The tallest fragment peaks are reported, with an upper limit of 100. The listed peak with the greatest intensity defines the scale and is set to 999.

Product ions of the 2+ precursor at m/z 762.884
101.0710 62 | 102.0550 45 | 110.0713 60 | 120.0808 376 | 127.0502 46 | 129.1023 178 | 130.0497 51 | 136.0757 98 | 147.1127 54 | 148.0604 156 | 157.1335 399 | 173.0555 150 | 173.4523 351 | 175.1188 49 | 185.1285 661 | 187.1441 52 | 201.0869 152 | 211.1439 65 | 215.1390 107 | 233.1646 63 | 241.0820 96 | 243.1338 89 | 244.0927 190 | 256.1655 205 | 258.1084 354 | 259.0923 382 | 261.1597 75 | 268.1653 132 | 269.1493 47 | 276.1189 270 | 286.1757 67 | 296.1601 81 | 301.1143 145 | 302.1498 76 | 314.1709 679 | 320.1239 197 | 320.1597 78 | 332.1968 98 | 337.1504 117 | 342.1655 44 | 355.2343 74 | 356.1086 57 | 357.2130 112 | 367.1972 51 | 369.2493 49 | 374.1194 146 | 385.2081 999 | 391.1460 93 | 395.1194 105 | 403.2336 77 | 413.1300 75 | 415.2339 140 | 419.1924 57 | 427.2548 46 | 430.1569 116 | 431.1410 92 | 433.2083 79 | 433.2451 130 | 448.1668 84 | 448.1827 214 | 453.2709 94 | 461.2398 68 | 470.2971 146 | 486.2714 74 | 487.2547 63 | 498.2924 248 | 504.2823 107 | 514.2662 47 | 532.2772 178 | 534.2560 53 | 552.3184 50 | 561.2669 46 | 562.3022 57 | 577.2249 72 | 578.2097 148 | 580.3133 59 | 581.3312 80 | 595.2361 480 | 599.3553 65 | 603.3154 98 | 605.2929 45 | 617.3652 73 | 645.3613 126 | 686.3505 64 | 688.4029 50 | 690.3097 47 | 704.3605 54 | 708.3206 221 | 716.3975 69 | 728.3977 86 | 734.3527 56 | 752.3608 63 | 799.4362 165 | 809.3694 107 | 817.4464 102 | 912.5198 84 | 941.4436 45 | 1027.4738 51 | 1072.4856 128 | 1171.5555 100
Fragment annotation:
- 148.0604: y1+
- 276.1189: y2+
- 391.1460: y3+
- 448.1668: y4+
- 595.2361: y5+
- 708.3206: y6+
- 809.3694: y7+
- 1027.4738: y9+
- 185.1285: b2+
- 314.1709: b3+
- 385.2081: b4+
- 498.2924: b5+
- 645.3613: b6+
- 716.3975: b7+
- 817.4464: b8+
- 130.0497: y1-H2O+
- 258.1084: y2-H2O+
- 259.0923: y2-NH3+
- 374.1194: y3-NH3+
- 430.1569: y4-H2O+
- 431.1410: y4-NH3+
- 577.2249: y5-H2O+
- 578.2097: y5-NH3+
- 690.3097: y6-H2O+
- 296.1601: b3-H2O+
- 367.1972: b4-H2O+
- 799.4362: b8-H2O+
- 912.5198: b9-H2O+
- 157.1335: a2+
- 286.1757: a3+
- 357.2130: a4+
- 470.2971: a5+
- 617.3652: a6+
- 688.4029: a7+
- 173.0555: int GD
- 187.1441: int TL-CO
- 201.0869: int EA
- 215.1390: int TL
- 233.1646: int IF-CO
- 243.1338: int LE
- 244.0927: int DQ
- 261.1597: int IF
- 301.1143: int GDQ
- 302.1498: int FAT-H2O
- 320.1239: int FGD
- 320.1597: int FAT
- 332.1968: int AIF
- 403.2336: int AIFA
- 427.2548: int LEAI
- 433.2083: int LFGD
- 433.2451: int IFAT
- 448.1827: int FGDQ
- 461.2398: int EAIF
- 101.0710: imm. Q
- 102.0550: imm. E
- 120.0808: imm. F
Hits: {"ALEAIFATLFGDQE": "99%"}
Modified residues: none | Elemental formula: C70H105N15O23 | Calculated monoisotopic mass: 1523.7508 Da | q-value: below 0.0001 | Source protein: Probable GTP-binding protein EngB (engB, A0AA86AKZ7) | Protein's organism: Sulfurospirillum multivorans | Stretches of unproven order: A1-L2

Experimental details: Species listed for the study: Sulfurospirillum multivorans and Sulfurospirillum cavolei NBRC 109482. The sample: material: cells; extract: crude extract, short SDS gel cleanup. Digestion: trypsin. Acquired on Orbitrap Fusion with HCD.